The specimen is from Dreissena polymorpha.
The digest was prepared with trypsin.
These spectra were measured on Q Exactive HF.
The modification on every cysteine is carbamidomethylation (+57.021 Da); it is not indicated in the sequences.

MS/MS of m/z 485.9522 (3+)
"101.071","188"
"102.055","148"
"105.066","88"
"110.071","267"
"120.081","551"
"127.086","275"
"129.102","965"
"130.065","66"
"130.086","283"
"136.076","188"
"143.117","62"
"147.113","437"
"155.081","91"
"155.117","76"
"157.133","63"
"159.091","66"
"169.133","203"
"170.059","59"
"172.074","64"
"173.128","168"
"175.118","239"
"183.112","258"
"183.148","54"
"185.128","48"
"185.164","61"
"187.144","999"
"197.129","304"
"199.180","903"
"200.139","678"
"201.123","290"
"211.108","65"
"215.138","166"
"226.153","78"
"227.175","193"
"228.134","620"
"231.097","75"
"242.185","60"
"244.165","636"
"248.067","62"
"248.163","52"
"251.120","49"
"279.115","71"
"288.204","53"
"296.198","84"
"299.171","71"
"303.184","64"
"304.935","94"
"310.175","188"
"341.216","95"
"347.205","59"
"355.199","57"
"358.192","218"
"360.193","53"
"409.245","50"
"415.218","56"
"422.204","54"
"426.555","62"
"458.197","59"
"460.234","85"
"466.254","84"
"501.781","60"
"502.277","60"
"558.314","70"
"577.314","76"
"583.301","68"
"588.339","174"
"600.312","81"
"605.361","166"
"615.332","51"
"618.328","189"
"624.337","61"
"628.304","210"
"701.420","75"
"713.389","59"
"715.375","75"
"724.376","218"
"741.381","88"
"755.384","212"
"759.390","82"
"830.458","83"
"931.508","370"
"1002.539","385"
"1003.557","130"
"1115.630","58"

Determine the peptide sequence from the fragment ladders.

With a charge of 3+, the precursor at m/z 485.9522 amounts to 1454.835 Da as a neutral molecule.

From the C-terminus, the y series, with water plus one proton (19.018) as its origin:
y1 147.113: +128.095 = K
y2 244.165: +97.052 = P
y4 460.234: +216.069 = a gap consistent with D + T, or E + S
y5 588.339: +128.105 = K
y6 701.420: +113.081 = L/I
y7 830.458: +129.038 = E
y8 931.508: +101.050 = T
y9 1002.539: +71.031 = A
y10 1115.630: +113.091 = L/I
What remains between the final y ion and the whole peptide (MH+)? 340.21 = a gap that this step does not resolve

b series from the N-terminal end, starting value H+ (1.007):
b2 227.175: +226.168 = a mass that would fit L/I + L/I
b3 341.216: +114.041 = N

What the steps support is <226.168>NLATELK<216.069>PK; they leave the rest open. L = Leu or Ile.

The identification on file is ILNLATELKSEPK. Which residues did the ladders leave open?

IL weighs 226.168, for the gap of 226.168.
SE weighs 216.075, for the gap of 216.069.
Peptide mass: 1454.834 Da (calculated).

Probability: 99%
Peak labels:
147.113 y_1 +K
244.165 y_2 +P
460.234 y_4 +SE
588.339 y_5 +K
701.420 y_6 +L
830.458 y_7 +E
931.508 y_8 +T
466.254 y_8++
1002.539 y_9 +A
501.781 y_9++
1115.630 y_10 +L
558.314 y_10++
615.332 y_11++ +N
227.175 b_2 +IL
341.216 b_3 +N
129.102 y_1-H2O
130.086 y_1-NH3
226.153 y_2-H2O
355.199 y_3-H2O
199.180 a_2
299.171 int NLA
415.218 int LATE
102.055 immonium E